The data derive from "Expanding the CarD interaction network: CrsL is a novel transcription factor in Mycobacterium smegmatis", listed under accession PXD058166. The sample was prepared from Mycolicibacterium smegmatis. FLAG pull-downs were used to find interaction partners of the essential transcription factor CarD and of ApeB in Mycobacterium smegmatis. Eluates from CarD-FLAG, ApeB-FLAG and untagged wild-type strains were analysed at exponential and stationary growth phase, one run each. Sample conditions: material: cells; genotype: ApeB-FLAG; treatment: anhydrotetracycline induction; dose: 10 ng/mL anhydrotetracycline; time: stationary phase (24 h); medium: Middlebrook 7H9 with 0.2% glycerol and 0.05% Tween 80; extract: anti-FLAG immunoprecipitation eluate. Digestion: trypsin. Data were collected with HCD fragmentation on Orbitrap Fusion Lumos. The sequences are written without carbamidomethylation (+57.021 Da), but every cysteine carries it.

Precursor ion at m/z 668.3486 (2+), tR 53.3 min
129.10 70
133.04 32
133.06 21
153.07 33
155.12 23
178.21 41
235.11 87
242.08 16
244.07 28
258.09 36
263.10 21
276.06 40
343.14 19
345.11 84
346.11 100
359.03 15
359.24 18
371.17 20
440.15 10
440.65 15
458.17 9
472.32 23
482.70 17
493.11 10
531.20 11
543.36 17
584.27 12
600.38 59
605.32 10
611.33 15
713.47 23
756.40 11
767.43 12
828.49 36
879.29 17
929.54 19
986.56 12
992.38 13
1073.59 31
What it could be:
* DFSGTDLGAIAIR | 99%
PTMs: none
Explained intensity: 32%
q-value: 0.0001
From protein: Probable acetyl-CoA acetyltransferase (MSMEG_4920, A0R1Y7)
Protein positions: 19-31
Organism: Mycolicibacterium smegmatis
Peak assignments:
a(2): 235.11
b(2): 263.10
y(3): 359.24
y(4): 472.32
y(5): 543.36
y(6): 600.38
y(7): 713.47
y(8): 828.49
y(9): 929.54
y(10): 986.56
y(11): 1073.59